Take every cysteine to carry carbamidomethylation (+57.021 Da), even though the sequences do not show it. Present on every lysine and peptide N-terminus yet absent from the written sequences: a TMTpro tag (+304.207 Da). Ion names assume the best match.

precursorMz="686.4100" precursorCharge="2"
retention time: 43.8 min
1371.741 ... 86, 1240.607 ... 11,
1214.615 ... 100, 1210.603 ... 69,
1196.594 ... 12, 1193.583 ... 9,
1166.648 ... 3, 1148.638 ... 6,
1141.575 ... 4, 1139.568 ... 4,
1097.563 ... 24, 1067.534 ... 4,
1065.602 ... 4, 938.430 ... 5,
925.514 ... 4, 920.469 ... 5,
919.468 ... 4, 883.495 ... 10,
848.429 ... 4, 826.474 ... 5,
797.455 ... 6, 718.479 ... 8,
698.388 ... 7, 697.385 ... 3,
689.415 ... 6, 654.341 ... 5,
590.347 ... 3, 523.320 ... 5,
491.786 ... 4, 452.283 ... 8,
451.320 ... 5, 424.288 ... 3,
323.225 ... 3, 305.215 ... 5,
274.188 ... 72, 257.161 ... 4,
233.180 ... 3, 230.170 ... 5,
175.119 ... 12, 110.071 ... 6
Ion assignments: 305.22 = whole tag | 451.32 = y1 | 654.34 = b3 | 718.48 = y4
First choice: EGYPAVK
Probability correct: 0.85
Could also be: another sequence or form (0.15)
Calculated mass: 1370.8055 Da; Error: -0.0 ppm; Intensity explained: 4%; Bond coverage: 2 of 6; Order not shown by the fragments: E1-Y3, P4-V6

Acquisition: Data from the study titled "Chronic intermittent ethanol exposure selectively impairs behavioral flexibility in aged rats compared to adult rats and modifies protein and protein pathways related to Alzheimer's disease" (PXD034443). The sample under study is from Rattus norvegicus. Experimental condition: material: hippocampus; time: aged (70 weeks old at start); tmt mix: ethanol gavage and water gavage rats; fraction: 2. Digested with trypsin. Measured on Q Exactive HF.